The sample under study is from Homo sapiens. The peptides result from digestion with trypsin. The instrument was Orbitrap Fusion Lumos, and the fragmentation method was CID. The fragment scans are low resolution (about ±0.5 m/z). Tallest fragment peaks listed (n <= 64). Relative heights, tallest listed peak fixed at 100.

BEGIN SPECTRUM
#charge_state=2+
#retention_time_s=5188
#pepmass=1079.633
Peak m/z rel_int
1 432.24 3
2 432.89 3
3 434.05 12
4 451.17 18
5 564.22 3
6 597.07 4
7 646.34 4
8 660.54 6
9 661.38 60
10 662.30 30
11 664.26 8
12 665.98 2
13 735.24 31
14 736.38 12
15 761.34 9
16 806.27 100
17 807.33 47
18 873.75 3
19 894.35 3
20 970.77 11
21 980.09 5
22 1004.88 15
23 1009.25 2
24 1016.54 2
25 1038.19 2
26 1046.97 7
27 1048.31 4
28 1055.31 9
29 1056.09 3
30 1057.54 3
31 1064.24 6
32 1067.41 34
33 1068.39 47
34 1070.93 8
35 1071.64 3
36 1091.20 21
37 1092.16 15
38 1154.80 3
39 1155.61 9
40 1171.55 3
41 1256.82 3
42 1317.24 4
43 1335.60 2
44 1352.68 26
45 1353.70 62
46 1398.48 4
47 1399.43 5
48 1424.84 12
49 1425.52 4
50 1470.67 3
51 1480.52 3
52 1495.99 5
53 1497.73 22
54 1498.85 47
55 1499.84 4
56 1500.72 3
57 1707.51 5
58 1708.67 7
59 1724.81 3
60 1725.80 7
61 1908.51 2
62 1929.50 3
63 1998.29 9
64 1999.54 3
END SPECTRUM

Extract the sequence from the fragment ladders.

A precursor at m/z 1079.633 with charge 2+ means a neutral mass of 2157.251 Da.

Series: y; read from: C-terminus; start: water plus a proton (19.018):
y1 451.17: +432.15 = K(+304.21)
y2 564.22: +113.05 = L/I
y3 661.38: +97.16 = P
y? 970.77: +309.39 = a gap, not read here
y? 1067.41: +96.64 = P
y? 1154.80: +87.39 = S
y? 1352.68: +197.88 = possibly P + T, or V + V (order not shown)
y? 1724.81: +372.13 = perhaps W + W
From the last y ion to the intact peptide (MH+): 433.45 = E with the terminal +304.21

b ions: N-terminus first, starting mass one proton (1.007):
b1 434.05: +433.04 = E with the terminal +304.21
b3 664.26: +230.21 = possibly D + D, or E + T, or M + V (order not shown)
b4 735.24: +70.98 = A
b5 806.27: +71.03 = A
b? 1091.20: +284.93 = possibly E + R, or V + W (order not shown)
b? 1398.48: +307.28 = a gap, not read here
b? 1497.73: +99.25 = V
From the last b ion to the whole peptide (MH+ - H2O): 642.52 = a gap, not read here

b 1398.48 plus y 970.77 differs from the neutral mass plus two protons by 209.98 = possibly L/I + P (order not shown)

Together the steps give [TMTpro]-E[gap 230.21]AA[gap 197.88]SP[gap 209.98]VPLK[TMTpro], with each open stretch written as its mass. Mass does not tell L from I, so L stands for either.

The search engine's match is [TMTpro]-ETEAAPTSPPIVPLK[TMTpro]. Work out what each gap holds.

TE accounts for the 230.21 gap (calc. 230.090).
PT accounts for the 197.88 gap (calc. 198.100).
PI accounts for the 209.98 gap (calc. 210.137).
The whole peptide comes to 2157.254 Da, against 2157.251 measured.

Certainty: 99%
Fragment matches: 451.17 y1, 564.22 y2, 661.38 y3, 970.77 y6, 1067.41 y7, 1154.80 y8, 1352.68 y10, 1724.81 y14, 434.05 b1, 664.26 b3, 735.24 b4, 806.27 b5, 1091.20 b8, 1398.48 b11, 1497.73 b12, 1335.60 y10-NH3, 646.34 b3-H2O, 662.30 y3 isotope, 736.38 b4 isotope, 807.33 b5 isotope, 1092.16 b8 isotope